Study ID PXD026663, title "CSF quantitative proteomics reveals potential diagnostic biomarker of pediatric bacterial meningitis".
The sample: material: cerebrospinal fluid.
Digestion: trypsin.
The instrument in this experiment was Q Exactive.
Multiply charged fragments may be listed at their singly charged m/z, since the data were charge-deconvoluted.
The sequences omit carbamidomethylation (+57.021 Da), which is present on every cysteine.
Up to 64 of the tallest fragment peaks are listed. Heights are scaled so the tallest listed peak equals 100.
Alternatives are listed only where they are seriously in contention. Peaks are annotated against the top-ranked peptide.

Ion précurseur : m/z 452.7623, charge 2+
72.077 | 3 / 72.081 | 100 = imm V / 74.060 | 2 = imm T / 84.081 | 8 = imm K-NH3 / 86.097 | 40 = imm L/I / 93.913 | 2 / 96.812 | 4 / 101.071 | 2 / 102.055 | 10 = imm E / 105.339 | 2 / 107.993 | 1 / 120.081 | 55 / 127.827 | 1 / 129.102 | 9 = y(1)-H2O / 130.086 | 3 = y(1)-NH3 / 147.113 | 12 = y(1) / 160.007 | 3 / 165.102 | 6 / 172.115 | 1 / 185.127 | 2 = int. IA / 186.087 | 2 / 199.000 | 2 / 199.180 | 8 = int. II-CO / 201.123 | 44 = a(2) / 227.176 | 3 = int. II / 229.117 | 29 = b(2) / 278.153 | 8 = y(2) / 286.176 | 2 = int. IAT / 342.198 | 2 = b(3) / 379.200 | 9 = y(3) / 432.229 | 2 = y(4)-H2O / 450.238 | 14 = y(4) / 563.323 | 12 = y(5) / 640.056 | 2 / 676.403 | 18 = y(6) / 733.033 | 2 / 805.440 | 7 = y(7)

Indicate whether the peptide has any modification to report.
No, none to report.

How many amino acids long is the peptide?
The peptide is 8 residues long.

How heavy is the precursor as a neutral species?
By the relation M = (m/z − 1.00728) × 2, M is 903.510 Da.

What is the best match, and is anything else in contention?
- VEIIATMK | 99%

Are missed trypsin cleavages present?
No missed sites.

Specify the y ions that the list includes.
y1, y2, y3, y4, y5, y6 and y7.

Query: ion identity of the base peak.
m/z 72.081 represents imm V, namely the immonium ion of valine.